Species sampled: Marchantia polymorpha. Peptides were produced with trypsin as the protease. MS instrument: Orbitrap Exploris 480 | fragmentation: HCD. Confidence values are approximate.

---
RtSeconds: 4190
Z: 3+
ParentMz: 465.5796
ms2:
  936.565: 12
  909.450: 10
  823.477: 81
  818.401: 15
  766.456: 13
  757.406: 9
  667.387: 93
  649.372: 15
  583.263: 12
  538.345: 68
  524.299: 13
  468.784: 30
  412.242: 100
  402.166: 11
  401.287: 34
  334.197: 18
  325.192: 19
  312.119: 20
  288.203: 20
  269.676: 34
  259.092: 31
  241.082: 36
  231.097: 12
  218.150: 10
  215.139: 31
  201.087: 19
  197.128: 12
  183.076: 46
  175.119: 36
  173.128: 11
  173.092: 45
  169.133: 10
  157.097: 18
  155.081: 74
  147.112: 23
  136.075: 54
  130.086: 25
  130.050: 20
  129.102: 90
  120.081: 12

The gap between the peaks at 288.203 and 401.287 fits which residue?
The match is leucine or isoleucine (L/I): gap 113.084, residue mass 113.084.

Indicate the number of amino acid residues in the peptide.
Peptide length = 12 residues.

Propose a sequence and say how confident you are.
EAEEIGVEHLLR (99%)

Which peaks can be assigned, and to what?
129.102 int GV-CO, 157.097 int GV, 173.092 a2+, 175.119 y1+, 183.076 b2-H2O+, 201.087 b2+, 231.097 int EE-CO, 241.082 int EE-H2O, 259.092 int EE, 269.676 y4++, 288.203 y2+, 312.119 b3-H2O+, 325.192 y5-H2O++, 334.197 y5++, 401.287 y3+, 412.242 y7++, 468.784 y8++, 524.299 y9-H2O++, 538.345 y4+, 649.372 y5-H2O+, 667.387 y5+, 766.456 y6+, 823.477 y7+, 936.565 y8+

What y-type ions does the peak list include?
y1, y2, y3, y4, y5, y6, y7 and y8.

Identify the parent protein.
MPN domain-containing protein (AXG93_2930s1010, A0A176VQB3), residues 174 to 185.